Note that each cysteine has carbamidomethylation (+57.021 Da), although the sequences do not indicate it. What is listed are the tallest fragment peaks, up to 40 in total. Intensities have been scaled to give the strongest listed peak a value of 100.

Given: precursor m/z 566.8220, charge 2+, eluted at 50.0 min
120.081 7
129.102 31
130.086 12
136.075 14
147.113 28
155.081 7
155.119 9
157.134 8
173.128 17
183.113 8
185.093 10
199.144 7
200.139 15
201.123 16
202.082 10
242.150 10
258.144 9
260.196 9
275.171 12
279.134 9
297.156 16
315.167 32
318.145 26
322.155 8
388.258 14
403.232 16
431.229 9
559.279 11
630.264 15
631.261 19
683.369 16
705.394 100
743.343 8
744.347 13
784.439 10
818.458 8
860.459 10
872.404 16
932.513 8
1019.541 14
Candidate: LSNLPGYLQK
Confidence in the match: 0.99
Not ruled out: -
Modifications: none
Elemental formula: C52H85N13O15
Bonds covered: 7 of 9
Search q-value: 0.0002
Protein: Metastasis-associated in colon cancer protein 1 (MACC1, Q6ZN28)
Location: 514-523
Species: Homo sapiens
Peak assignments:
| m/z | ion |
|---|---|
| 129.102 | y1-H2O |
| 130.086 | y1-NH3 |
| 136.075 | imm. Y |
| 147.113 | y1 |
| 155.081 | int(PG) |
| 173.128 | a2 |
| 183.113 | b2-H2O |
| 201.123 | b2 |
| 202.082 | int(SN) |
| 242.150 | int(LQ) |
| 258.144 | y2-NH3 |
| 275.171 | y2 |
| 297.156 | b3-H2O |
| 315.167 | b3 |
| 318.145 | int(PGY) |
| 388.258 | y3 |
| 431.229 | int(LPGY) |
| 705.394 | y6 |
| 932.513 | y8 |
| 1019.541 | y9 |

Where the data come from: The sample under study is from Homo sapiens. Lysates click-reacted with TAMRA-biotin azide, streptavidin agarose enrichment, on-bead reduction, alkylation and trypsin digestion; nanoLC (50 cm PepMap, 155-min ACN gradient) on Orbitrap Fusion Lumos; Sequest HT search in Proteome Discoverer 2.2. Experimental condition: strain: OSU-CLL; material: cells; treatment: alkyne-tagged analog 19; time: 2 h; extract: click-chemistry biotin azide streptavidin pull-down, tryptic digest. The proteins were cleaved with trypsin. Instrument: Orbitrap Fusion Lumos (fragmentation by HCD).